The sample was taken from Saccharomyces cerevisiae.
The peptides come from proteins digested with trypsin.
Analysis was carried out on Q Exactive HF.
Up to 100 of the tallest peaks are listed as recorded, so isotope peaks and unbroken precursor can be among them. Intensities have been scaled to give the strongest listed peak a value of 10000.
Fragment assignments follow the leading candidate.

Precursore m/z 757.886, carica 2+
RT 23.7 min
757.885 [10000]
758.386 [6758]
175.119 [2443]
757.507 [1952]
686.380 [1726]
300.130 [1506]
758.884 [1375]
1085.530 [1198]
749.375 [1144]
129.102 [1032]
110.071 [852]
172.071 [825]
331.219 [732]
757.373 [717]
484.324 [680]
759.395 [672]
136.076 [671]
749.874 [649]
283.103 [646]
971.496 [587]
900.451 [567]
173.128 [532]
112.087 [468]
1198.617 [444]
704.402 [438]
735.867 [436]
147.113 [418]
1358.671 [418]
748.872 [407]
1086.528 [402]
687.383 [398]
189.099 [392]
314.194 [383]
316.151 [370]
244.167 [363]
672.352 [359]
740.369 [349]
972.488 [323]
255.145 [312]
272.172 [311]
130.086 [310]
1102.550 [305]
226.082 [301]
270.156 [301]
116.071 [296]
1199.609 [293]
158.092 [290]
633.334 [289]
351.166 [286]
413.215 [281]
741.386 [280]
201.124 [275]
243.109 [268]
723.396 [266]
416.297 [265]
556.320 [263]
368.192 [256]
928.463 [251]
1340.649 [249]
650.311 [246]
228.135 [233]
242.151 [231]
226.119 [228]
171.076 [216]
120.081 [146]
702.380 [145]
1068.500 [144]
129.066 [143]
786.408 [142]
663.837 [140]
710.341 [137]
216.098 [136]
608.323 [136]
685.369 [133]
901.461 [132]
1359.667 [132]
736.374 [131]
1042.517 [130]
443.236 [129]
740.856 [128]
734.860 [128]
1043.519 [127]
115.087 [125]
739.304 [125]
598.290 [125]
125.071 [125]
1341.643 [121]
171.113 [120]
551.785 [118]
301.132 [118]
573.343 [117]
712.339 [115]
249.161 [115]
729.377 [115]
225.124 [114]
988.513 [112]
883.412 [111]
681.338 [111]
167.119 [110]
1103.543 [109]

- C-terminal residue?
  R, that is, arginine.

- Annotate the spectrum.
  757.885 p++, 758.386 p++ 13C, 175.119 y1, 300.130 b3, 758.884 p++ 13C2, 1085.530 y9-NH3, 749.375 p-NH3++, 172.071 b2, 331.219 y2, 749.874 p-NH3++ 13C, 283.103 b3-NH3, 971.496 y8-NH3, 900.451 y7-NH3, 112.087 R-NH3 immonium, 1198.617 y10-NH3, 748.872 p-H2O++, 1086.528 y9-NH3 13C, 314.194 y2-NH3, 672.352 y11++, 1102.550 y9, 158.092 y1-NH3, 413.215 b4, 243.109 internal-NQ, 556.320 y4-NH3, 1340.649 b12, 228.135 internal-LN, 242.151 internal-QL, 702.380 y5, 786.408 y6-NH3, 663.837 y11-NH3++, 216.098 internal-NT, 608.323 y10++, 685.369 y5-NH3, 901.461 y7-NH3 13C, 443.236 y3-NH3, 598.290 b6, 1341.643 b12 13C, 551.785 y9++, 301.132 b3 13C, 573.343 y4, 712.339 b7, 729.377 y12++, 988.513 y8

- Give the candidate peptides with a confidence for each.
  GNQLNANTELERR
Confidence: 99%

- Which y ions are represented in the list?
  y1, y2, y4, y5, y8, y9, y10, y11 and y12.